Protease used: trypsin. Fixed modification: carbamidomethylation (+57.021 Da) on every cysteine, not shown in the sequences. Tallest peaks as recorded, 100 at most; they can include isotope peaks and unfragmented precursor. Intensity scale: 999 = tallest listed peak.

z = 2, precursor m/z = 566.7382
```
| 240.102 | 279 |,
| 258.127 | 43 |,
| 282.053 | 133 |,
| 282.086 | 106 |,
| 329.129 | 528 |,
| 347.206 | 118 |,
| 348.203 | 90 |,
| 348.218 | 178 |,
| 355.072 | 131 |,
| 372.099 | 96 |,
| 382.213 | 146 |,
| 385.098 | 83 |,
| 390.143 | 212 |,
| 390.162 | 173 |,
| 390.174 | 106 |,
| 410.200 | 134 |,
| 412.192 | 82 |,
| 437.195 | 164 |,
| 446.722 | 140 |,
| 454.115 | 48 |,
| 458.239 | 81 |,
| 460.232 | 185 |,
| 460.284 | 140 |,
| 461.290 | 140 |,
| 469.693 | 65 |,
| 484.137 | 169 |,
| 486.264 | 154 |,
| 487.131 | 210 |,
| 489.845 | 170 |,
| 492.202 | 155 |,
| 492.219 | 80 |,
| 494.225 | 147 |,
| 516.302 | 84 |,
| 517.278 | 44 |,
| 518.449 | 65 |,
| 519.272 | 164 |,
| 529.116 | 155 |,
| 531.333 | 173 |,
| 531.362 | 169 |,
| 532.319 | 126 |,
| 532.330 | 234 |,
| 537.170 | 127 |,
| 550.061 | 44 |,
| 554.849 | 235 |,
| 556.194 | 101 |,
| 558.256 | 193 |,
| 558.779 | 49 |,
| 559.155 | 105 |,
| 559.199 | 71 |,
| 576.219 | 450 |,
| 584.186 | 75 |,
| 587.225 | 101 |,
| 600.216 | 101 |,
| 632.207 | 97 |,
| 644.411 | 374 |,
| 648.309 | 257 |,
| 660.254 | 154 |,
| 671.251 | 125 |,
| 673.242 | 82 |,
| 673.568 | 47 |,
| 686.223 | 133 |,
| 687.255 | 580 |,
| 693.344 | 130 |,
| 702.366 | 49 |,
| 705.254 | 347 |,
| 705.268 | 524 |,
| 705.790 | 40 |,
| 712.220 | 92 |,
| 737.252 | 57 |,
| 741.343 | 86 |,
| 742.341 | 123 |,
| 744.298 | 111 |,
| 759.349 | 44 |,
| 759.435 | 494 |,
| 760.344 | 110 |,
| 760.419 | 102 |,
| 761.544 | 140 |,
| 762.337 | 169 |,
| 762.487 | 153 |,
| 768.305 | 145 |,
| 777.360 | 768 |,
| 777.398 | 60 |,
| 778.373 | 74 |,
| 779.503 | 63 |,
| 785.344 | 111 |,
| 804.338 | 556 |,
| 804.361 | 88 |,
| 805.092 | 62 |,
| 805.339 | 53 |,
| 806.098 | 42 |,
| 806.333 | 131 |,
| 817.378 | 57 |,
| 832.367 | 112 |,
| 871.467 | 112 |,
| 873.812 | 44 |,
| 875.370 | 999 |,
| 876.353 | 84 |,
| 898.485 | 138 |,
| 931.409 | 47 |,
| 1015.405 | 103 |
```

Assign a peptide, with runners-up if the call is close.
1) EQAVEWY(ph)K, almost certain

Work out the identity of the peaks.
  240.102 b2-H2O
  390.143 y2
  410.200 b4-H2O
  559.155 internal EWY(ph)
  559.199 y3-NH3
  576.219 y3
  687.255 y4-H2O
  705.268 y4
  804.338 y5
  805.339 y5 isotope
  875.370 y6

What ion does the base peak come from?
Peak m/z 875.370 -> y6: the last 6 residues (AVEWYK), charge 1+.

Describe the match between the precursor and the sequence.
Expected m/z 566.7392; deviation -1.7 ppm.

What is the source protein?
Spastin (SPAST, Q9UBP0), residues 143 to 150.